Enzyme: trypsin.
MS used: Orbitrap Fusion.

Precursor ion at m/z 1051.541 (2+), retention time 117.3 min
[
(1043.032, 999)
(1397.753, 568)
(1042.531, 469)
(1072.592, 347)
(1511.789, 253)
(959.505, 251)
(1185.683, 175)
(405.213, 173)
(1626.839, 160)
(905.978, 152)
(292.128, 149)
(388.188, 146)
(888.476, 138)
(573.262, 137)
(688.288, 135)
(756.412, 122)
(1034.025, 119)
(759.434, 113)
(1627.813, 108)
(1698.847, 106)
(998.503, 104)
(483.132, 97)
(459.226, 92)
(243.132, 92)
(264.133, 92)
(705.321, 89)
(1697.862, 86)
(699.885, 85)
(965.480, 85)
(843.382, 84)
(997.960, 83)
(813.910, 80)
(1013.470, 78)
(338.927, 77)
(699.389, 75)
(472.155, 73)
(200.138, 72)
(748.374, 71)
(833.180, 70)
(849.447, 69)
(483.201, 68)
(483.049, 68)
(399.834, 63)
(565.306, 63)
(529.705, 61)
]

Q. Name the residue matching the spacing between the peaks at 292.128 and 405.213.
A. The gap is 113.085, which matches leucine or isoleucine (L/I), residue mass 113.084.

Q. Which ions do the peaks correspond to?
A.
759.434 → y6
888.476 → y7
959.505 → y8
1072.592 → y9
1185.683 → y10
1397.753 → y12
699.389 → y12 2+
1511.789 → y13
756.412 → y13 2+
1626.839 → y14
813.910 → y14 2+
1697.862 → y15
849.447 → y15 2+
905.978 → y16 2+
292.128 → b2
405.213 → b3
705.321 → b6
388.188 → b3-NH3
459.226 → b4-NH3
573.262 → b5-H2O
688.288 → b6-NH3
1013.470 → b9-NH3
264.133 → a2
1042.531 → precursor-H2O 2+
1043.032 → precursor-NH3 2+
699.885 → y12 2+ M+1

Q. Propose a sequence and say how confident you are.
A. QYLADNPDILAEVEEKVR
Probability: 0.99

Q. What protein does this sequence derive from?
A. Protein RecA (recA, C0CZ21, [Clostridium] asparagiforme), residues 328 to 345.

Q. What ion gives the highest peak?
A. That's precursor-NH3 2+ at m/z 1043.032, in other words the whole peptide after loss of ammonia.

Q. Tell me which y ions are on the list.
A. y6, y7, y8, y9, y10, y12, y13, y14, y15 and y16.

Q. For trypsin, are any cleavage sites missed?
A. 1 missed, following K16.